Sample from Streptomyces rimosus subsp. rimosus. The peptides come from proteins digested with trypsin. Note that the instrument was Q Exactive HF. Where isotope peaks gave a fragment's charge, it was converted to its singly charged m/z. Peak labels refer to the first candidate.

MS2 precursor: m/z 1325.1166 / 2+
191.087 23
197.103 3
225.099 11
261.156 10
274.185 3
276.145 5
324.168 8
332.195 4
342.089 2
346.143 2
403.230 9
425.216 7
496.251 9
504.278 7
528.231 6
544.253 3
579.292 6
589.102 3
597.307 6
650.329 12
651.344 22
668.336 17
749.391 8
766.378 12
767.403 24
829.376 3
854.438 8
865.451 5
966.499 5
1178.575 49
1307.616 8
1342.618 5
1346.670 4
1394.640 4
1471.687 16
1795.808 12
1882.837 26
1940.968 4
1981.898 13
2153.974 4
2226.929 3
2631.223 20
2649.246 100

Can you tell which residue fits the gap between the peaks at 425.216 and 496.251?
Here the gap is 71.035, a match for alanine (A) with its residue mass of 71.037.

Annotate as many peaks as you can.
261.156,y2 +NK
332.195,y3 +A
403.230,y4 +A
504.278,y5 +T
651.344,y6 +F
766.378,y7 +D
865.451,y8 +V
966.499,y9 +T
1178.575,y11 +PD
1307.616,y12 +E
1394.640,y13 +S
1795.808,y17
1882.837,y18 +S
1981.898,y19 +V
2153.974,y21 +TA
225.099,b2 +HS
324.168,b3 +V
425.216,b4 +T
496.251,b5 +A
597.307,b6 +T
668.336,b7 +A
767.403,b8 +V
854.438,b9 +S
1342.618,b14
1471.687,b15 +E
579.292,b6-H2O
650.329,b7-H2O
749.391,b8-H2O
197.103,a2
2649.246,precursor
528.231,internal PDTVD

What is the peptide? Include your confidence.
HSVTATAVSGSQESEPDTVDFTAANK (secure)

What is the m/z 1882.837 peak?
The annotation at m/z 1882.837 is y18, which stands for the last 18 residues (SGSQESEPDTVDFTAANK), charge 1+.

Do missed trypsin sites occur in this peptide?
None were missed.

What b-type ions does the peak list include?
b2, b3, b4, b5, b6, b7, b8, b9, b14 and b15.